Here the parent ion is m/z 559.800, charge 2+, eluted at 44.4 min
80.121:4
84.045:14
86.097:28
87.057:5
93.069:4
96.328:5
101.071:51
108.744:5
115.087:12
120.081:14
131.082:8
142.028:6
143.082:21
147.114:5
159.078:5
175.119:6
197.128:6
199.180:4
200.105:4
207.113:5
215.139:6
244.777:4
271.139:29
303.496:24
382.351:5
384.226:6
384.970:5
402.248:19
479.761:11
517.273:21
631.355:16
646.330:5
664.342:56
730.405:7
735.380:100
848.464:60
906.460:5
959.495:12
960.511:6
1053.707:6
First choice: AAQLAFDNLR, very strong, 99%
Elemental formula: C49H79N15O15; Calculated monoisotopic mass: 1117.5880 Da; Matched intensity: 77%; Protein: HECT and RLD domain containing E3 ubiquitin ligase 4, isoform C (Herc4, E8NHA2); Position in protein: 476-485; Organism: Drosophila melanogaster; Neutral mass: 1117.585 Da; Order not shown by the fragments: N8-L9
Assignments: 735.38 (y(6)); 848.46 (y(7)); 664.34 (y(5)); 101.07 (imm Q); 271.14 (b(3)); 86.10 (imm L/I); 517.27 (y(4)); 143.08 (b(2)); 402.25 (y(3)); 84.05 (imm Q-17); 120.08 (imm F); 115.09 (a(2)); 959.50 (y(8)-17); 479.76 (y(8)-18^2); 384.23 (b(4)); 175.12 (y(1)); 87.06 (imm N); 646.33 (y(5)-18); 200.11 (int. AQ)

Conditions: This sample is of Drosophila melanogaster origin. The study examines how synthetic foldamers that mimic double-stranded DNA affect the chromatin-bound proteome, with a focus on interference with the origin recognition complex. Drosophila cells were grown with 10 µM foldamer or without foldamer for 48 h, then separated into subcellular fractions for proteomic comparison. The sample: material: cultured cells; medium: Schneider's Drosophila medium; time: 48 h. Protein digestion was performed with trypsin. MS2 spectra: HCD, acquired on Q Exactive HF.